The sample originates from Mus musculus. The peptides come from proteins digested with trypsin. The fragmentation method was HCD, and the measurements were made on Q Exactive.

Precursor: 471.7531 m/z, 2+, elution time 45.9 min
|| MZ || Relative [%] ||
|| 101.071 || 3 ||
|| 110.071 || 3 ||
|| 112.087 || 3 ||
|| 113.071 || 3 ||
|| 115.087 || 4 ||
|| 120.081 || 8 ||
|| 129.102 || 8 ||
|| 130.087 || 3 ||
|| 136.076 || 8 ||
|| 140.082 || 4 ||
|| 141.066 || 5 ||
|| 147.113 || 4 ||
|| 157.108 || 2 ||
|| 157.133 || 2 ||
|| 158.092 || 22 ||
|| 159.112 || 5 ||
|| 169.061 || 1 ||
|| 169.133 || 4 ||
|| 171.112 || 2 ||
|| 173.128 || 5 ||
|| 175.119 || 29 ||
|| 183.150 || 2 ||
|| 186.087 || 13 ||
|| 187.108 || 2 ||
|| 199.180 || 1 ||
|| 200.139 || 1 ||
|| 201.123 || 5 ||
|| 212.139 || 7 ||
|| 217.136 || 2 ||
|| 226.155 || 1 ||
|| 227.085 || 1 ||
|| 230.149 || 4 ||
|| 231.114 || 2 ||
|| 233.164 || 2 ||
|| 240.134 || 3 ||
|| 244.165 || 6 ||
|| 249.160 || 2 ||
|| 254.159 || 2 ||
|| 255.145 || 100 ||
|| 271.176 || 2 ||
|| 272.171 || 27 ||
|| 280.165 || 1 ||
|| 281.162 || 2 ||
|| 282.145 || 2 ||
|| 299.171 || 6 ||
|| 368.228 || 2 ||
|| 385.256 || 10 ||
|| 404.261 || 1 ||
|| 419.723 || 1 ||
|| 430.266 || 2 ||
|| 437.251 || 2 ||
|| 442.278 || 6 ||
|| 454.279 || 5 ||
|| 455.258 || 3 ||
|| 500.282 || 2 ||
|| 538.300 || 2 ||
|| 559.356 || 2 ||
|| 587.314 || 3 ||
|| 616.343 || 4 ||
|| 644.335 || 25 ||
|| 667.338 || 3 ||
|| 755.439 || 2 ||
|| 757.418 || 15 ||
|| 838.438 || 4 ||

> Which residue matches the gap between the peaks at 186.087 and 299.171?
Spacing 113.084 -> leucine or isoleucine (L/I), residue mass 113.084.

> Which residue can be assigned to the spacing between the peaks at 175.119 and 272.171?
They sit 97.052 apart, and that matches proline (P) (residue mass 97.053).

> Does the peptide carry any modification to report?
No, there is none to report.

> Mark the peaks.
* 112.087 = imm(R-NH3)
* 157.108 = y1-H2O
* 158.092 = a2
* 169.061 = b2-NH3
* 171.112 = LG internal
* 175.119 = y1
* 186.087 = b2
* 254.159 = y2-H2O
* 255.145 = y2-NH3
* 271.176 = a3
* 272.171 = y2
* 281.162 = b3-H2O
* 282.145 = b3-NH3
* 299.171 = b3
* 368.228 = y3-NH3
* 385.256 = y3
* 500.282 = y4
* 587.314 = y5
* 644.335 = y6
* 757.418 = y7

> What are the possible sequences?
#1 NALGSDLPR [99%]

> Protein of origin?
Maternal embryonic leucine zipper kinase (Melk, Q61846), residues 45 to 53.